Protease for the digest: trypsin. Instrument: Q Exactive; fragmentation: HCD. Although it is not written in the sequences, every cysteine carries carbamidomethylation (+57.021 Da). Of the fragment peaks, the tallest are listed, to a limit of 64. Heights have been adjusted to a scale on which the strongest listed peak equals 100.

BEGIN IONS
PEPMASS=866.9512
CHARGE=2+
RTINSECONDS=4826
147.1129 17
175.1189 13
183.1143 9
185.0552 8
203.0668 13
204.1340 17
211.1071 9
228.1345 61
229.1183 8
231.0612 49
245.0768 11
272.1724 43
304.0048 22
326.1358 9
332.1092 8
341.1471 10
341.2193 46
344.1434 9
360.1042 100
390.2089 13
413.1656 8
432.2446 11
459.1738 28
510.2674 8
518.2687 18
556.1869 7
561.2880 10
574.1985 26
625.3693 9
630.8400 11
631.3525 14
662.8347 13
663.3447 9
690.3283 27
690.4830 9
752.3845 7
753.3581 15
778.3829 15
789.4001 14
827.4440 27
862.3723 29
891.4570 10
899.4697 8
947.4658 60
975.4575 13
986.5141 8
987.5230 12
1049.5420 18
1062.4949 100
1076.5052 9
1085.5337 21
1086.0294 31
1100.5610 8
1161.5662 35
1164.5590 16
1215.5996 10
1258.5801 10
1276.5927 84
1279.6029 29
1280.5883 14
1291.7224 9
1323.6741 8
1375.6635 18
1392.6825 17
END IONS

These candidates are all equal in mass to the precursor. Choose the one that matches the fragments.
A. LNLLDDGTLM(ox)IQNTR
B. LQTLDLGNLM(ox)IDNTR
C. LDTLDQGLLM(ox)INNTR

LNLLDDGTLM(ox)IQNTR, labeled A. The matched b and y ions number 11 for A, 2 for B and 3 for C.

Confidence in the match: high
Labelled peaks: 228.1345 b2, 341.2193 b3, 1279.6029 y11, 518.2687 y4, 1375.6635 y12-NH3, 1049.5420 y9, 1392.6825 y12, 1164.5590 y10, 778.3829 y6, 631.3525 y5, 390.2089 y3, 175.1189 y1, 1215.5996 y11-CH4SO, 211.1071 b2-NH3, 344.1434 internal LDD